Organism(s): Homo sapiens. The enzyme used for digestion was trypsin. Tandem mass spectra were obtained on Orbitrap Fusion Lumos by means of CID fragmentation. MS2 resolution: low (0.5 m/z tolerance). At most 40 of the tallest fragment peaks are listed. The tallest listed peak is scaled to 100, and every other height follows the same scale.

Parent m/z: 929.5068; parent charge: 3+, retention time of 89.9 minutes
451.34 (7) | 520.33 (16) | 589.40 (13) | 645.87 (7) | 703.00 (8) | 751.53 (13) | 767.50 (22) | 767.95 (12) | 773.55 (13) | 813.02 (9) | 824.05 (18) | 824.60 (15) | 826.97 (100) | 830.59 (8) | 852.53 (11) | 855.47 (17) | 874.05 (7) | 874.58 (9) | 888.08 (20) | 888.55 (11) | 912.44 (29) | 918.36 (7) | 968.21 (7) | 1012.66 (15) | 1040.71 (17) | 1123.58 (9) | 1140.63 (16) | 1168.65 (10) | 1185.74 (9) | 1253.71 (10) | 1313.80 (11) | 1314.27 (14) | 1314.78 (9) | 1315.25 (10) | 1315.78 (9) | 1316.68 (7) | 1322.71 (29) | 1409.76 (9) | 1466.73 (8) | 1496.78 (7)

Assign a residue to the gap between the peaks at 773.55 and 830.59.
Subtraction gives 57.04, which matches the residue mass of glycine (G) (57.02).

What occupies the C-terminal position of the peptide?
Lysine, written K.

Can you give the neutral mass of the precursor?
2785.499 Da, obtained as 3 × (m/z − 1.00728).

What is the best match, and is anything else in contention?
[TMTpro]-LGQGIGPIHLNEIQC[Carbamidomethyl]TGNEK[TMTpro] - near certain, 99%

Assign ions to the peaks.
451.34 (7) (y1) | 520.33 (16) (unknown) | 589.40 (13) (b9^2) | 645.87 (7) (b10^2) | 703.00 (8) (b11^2) | 751.53 (13) (y4) | 767.50 (22) (b12^2) | 767.95 (12) (unknown) | 773.55 (13) (b5) | 813.02 (9) (unknown) | 824.05 (18) (b13^2) | 824.60 (15) (unknown) | 826.97 (100) (unknown) | 830.59 (8) (b6) | 852.53 (11) (y5) | 855.47 (17) (unknown) | 874.05 (7) (y12^2) | 874.58 (9) (unknown) | 888.08 (20) (b14^2) | 888.55 (11) (unknown) | 912.44 (29) (unknown) | 918.36 (7) (unknown) | 968.21 (7) (b15^2) | 1012.66 (15) (y6 or a8) | 1040.71 (17) (b8) | 1123.58 (9) (y7-NH3) | 1140.63 (16) (y7) | 1168.65 (10) (b19^2) | 1185.74 (9) (unknown) | 1253.71 (10) (y8) | 1313.80 (11) (unknown) | 1314.27 (14) (unknown) | 1314.78 (9) (unknown) | 1315.25 (10) (unknown) | 1315.78 (9) (unknown) | 1316.68 (7) (unknown) | 1322.71 (29) (unknown) | 1409.76 (9) (unknown) | 1466.73 (8) (unknown) | 1496.78 (7) (y10)